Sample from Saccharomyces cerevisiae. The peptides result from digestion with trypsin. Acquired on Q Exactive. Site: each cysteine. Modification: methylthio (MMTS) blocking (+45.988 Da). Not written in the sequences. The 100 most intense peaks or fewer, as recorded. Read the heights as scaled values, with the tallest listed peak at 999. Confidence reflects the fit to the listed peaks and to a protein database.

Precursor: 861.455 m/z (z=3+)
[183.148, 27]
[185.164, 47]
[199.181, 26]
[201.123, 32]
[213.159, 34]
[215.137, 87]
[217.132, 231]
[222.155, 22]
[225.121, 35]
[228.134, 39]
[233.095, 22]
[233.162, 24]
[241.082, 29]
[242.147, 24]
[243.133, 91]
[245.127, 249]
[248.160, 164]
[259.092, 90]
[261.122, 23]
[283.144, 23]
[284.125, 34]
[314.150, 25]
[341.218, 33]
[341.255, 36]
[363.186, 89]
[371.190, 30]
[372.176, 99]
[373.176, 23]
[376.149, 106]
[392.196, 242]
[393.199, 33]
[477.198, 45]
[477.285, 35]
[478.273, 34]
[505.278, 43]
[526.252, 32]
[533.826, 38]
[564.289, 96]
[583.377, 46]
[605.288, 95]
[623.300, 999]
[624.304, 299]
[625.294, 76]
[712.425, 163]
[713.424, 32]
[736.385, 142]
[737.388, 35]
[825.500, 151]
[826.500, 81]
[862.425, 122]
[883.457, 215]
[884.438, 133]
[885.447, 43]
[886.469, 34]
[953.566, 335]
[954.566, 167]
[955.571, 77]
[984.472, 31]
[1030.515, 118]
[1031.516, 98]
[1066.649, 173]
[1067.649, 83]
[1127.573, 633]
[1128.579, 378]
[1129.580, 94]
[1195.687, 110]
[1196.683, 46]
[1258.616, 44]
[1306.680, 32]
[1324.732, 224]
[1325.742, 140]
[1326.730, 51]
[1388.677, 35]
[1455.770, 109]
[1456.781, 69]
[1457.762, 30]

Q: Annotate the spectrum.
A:
  248.160 y2
  363.186 y3
  526.252 y4
  623.300 y5
  736.385 y6
  883.457 y7
  1030.515 y8
  1127.573 y9
  564.289 y9++
  1258.616 y10
  341.255 b3
  583.377 b5
  712.425 b6
  825.500 b7
  953.566 b8
  477.285 b8++
  1066.649 b9
  533.826 b9++
  1195.687 b10
  1324.732 b11
  1455.770 b12
  605.288 y5-H2O
  185.164 LV-CO internal
  213.159 LV internal
  215.137 LE-CO internal
  217.132 PF-CO internal
  225.121 LE-H2O internal
  241.082 EE-H2O internal
  242.147 LQ internal
  243.133 LE internal
  245.127 PF internal
  259.092 EE internal
  261.122 PY internal
  371.190 ELQ internal
  372.176 LEE internal
  376.149 PYD internal
  392.196 PFF internal
  477.198 PYDT internal
  505.278 PFFI internal
  373.176 LEE internal M+1
  393.199 PFF internal M+1
  624.304 y5 M+1
  713.424 b6 M+1
  737.388 y6 M+1
  826.500 b7 M+1
  954.566 b8 M+1
  955.571 b8 M+2
  1031.516 y8 M+1
  1067.649 b9 M+1
  1128.579 y9 M+1
  1129.580 y9 M+2
  1196.683 b10 M+1
  1325.742 b11 M+1
  1456.781 b12 M+1

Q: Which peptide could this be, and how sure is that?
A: KLVLEELQLEEMPFFIPYDTK
ID confidence: 99%

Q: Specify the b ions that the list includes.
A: b3, b5, b6, b7, b8, b9, b10, b11 and b12.

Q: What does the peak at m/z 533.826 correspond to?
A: mz=533.826; ion=b9++; description=the first 9 residues (KLVLEELQL), charge 2+

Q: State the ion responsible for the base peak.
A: m/z 623.300 corresponds to y5, i.e. the last 5 residues (PYDTK), charge 1+.

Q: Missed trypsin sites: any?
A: 1 found, after K1.